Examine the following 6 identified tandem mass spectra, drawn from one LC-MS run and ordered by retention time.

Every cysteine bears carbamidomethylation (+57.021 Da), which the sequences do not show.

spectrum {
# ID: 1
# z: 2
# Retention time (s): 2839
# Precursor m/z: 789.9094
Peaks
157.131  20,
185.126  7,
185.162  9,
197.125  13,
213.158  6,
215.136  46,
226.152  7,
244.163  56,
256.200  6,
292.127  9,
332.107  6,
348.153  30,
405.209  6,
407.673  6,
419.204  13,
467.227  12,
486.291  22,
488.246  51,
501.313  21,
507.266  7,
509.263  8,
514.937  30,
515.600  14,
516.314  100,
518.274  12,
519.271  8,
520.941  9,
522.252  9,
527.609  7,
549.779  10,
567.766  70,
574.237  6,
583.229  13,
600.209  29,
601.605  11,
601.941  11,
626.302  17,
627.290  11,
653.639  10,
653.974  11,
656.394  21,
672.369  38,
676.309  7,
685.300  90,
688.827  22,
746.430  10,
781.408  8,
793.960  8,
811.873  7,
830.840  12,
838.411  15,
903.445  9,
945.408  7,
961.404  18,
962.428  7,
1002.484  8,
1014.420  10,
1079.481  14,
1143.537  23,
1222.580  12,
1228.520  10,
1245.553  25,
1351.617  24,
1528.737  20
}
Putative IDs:
1. EIGHVENGSGIEIPK [0.90]
Modifications: none
Explained peaks:
y2 +PK 244.163
y4 +EI 486.291
y6 +GI 656.394
b12 1222.580
b4-H2O 419.204
b5-H2O 518.274
b10-H2O 962.428
a2 215.136
precursor-NH3²⁺ 781.408

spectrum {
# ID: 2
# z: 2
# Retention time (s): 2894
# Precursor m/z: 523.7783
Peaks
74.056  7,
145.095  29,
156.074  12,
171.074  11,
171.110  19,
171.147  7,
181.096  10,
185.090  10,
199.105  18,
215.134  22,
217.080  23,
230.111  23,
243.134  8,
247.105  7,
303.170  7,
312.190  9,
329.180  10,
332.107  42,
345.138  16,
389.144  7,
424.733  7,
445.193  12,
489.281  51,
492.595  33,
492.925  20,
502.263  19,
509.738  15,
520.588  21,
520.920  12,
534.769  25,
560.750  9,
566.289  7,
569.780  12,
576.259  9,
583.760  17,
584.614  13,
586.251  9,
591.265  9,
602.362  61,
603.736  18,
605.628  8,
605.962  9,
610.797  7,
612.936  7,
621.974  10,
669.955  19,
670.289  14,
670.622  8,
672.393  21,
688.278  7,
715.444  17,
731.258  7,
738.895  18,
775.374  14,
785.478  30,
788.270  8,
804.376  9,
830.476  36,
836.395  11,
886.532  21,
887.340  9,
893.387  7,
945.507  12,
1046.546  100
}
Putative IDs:
1. TDDLLNTVR [0.99]
Modifications: none
Explained peaks:
y4 489.281
y5 +L 602.362
y6 +L 715.444
y7 +D 830.476
y8 +D 945.507
b2 +TD 217.080
b3 +D 332.107
b4 +L 445.193
precursor 1046.546
internal-LNT 329.180

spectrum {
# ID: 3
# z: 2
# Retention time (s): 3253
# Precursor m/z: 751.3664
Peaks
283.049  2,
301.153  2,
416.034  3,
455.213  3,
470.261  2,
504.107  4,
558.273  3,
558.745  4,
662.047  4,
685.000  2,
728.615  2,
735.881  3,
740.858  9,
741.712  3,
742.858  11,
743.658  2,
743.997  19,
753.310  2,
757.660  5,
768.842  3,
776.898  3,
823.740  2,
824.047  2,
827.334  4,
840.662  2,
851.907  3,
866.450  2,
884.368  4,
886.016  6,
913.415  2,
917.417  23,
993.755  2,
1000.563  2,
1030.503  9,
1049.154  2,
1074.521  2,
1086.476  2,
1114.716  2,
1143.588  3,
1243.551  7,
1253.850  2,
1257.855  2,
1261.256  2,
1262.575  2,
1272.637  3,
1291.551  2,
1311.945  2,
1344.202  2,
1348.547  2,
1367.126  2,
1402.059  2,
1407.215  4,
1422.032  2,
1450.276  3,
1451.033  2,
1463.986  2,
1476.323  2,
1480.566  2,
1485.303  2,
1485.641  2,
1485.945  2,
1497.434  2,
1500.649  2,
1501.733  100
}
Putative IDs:
1. QTEILGEGPTWDR [0.90]
Modifications: none
Explained peaks:
y8 917.417
y9 +L 1030.503
y10 +I 1143.588
y11 +E 1272.637
b4-NH3 455.213
precursor-NH3²⁺ 742.858
precursor 1501.733

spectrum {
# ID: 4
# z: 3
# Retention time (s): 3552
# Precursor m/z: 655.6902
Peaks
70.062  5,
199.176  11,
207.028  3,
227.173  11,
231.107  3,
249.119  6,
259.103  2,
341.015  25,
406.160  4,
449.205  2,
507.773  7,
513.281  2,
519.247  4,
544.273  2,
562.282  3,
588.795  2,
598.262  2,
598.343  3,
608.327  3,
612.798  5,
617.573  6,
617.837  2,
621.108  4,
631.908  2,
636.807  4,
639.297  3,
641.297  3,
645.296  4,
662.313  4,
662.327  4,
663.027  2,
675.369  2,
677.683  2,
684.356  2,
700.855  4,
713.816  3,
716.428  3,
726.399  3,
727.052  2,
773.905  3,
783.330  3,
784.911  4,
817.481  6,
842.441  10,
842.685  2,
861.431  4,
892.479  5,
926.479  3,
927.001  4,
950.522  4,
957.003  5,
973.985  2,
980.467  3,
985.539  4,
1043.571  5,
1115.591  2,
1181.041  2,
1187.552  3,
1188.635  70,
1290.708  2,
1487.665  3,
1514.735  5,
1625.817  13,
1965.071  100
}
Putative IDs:
1. ILIGYDINGKPVYSGDLK [0.90]
Modifications: none
Explained peaks:
y12 1290.708
y14²⁺ +YD 784.911
y15 +G 1625.817
y17²⁺ +LI 926.479
b2 +IL 227.173
b6 675.369
y8-NH3 861.431
precursor 1965.071
imm P 70.062

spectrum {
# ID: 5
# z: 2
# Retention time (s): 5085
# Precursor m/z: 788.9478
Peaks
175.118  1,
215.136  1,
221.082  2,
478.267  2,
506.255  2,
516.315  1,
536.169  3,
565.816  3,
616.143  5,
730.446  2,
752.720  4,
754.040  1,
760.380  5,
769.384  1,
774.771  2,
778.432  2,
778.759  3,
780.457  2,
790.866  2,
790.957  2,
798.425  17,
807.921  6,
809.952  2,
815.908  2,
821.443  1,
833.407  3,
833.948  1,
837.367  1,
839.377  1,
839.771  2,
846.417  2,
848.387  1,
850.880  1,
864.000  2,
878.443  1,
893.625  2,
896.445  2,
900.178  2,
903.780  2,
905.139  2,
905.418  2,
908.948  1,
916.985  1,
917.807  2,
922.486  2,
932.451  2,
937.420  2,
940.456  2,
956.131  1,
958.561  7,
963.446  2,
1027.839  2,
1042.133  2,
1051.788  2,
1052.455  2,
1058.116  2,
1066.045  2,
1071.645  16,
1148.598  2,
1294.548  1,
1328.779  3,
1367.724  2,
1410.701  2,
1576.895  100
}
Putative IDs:
1. FTSGILDLTLELVR [0.90]
Modifications: none
Explained peaks:
y1 +R 175.118
y4 +ELV 516.315
y6 +TL 730.446
y8 +DL 958.561
y9 +L 1071.645
y12 +SGI 1328.779
b5 506.255
a5 478.267
precursor 1576.895

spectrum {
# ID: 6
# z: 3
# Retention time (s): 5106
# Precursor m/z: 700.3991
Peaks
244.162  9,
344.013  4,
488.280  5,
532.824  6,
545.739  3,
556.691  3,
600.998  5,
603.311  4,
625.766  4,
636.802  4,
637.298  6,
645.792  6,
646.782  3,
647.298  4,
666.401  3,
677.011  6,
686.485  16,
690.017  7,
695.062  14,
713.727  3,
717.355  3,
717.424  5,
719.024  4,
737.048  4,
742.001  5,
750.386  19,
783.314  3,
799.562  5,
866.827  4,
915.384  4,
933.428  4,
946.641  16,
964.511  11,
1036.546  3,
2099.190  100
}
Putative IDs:
1. KPISIGLLGNAATIFDELAR [0.90]
Modifications: none
Explained peaks:
y4 488.280
y5 +D 603.311
y6 +F 750.386
y8 +TI 964.511
b11²⁺ 532.824
b14-H2O²⁺ 666.401
precursor 2099.190

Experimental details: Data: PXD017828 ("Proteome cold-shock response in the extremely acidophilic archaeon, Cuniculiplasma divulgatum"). Derived from Cuniculiplasma divulgatum. The study asks how the acidophilic archaeon Cuniculiplasma divulgatum responds to a short cold shock. Triplicate exponential cultures grown at 37 °C were split; one half was placed at 0 °C for 3 h while the other half stayed at 37 °C, and intracellular proteomes were compared by label-free quantification. Sample details: strain: S5 (JCM 30642T); material: cells; medium: modified DSMZ medium 88. Enzyme used for proteolysis: trypsin.